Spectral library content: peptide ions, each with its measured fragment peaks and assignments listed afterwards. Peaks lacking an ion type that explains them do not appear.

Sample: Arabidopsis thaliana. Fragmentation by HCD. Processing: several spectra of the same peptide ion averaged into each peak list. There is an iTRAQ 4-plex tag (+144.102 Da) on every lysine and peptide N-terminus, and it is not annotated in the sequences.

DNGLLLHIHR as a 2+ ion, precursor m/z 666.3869
110.070(999) = imm H
145.107(422) = cleaved tag
175.117(918) = y1
260.134(614) = b1
295.149(212) = y2-NH3
312.175(266) = y2
431.199(441) = b3
516.284(262) = a4
544.280(364) = b4
562.316(263) = y4
657.363(285) = b5
958.586(272) = y8
How sure: confident, 99%